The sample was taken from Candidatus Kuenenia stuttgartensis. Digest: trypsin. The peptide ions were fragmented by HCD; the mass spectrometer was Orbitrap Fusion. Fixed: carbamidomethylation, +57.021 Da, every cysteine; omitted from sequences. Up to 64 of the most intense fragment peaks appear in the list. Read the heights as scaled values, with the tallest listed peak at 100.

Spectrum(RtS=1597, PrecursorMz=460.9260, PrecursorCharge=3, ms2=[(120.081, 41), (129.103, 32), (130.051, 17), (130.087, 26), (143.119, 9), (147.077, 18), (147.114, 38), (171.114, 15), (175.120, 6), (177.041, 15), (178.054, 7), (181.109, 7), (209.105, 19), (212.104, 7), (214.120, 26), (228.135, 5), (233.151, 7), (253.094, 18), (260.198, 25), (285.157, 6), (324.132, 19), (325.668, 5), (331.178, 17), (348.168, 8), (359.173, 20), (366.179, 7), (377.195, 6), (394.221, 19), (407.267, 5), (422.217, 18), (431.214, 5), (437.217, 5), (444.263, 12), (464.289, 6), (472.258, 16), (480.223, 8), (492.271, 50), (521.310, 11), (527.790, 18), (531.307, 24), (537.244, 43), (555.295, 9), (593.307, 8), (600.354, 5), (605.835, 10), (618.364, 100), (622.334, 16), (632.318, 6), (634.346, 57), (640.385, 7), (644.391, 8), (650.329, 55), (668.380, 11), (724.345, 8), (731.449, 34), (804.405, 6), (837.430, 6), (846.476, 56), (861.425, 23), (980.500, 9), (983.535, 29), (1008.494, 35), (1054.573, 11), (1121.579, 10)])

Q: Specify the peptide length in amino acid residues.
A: It has 14 residues.

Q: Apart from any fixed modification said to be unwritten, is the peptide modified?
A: Modifications to report: none.

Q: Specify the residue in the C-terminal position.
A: Lysine [K].

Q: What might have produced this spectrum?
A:
1. IGGVAHDLPGGFLK (99%)

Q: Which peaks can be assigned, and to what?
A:
  120.081 immonium F
  129.103 y1-H2O
  130.087 y1-NH3
  143.119 a2
  147.114 y1
  171.114 b2
  181.109 internal AH-CO
  209.105 internal AH
  212.104 internal PGG
  214.120 internal GGV
  228.135 b3
  253.094 internal HD
  260.198 y2
  285.157 internal GGVA
  324.132 internal AHD
  325.668 b7²⁺
  359.173 internal PGGF
  366.179 internal HDL
  407.267 y3
  437.217 internal AHDL
  464.289 y4
  472.258 internal PGGFL
  492.271 y9²⁺
  521.310 y5
  527.790 y10²⁺
  605.835 y12²⁺
  618.364 y6
  622.334 a7
  632.318 b7-H2O
  634.346 y13²⁺
  650.329 b7
  731.449 y7
  846.476 y8
  983.535 y9
  1054.573 y10
  1121.579 b12

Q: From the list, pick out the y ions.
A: y1, y2, y3, y4, y5, y6, y7, y8, y9, y10, y12 and y13.

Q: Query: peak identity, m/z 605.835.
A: That's y12²⁺ at m/z 605.835, in other words the last 12 residues (GVAHDLPGGFLK), charge 2+.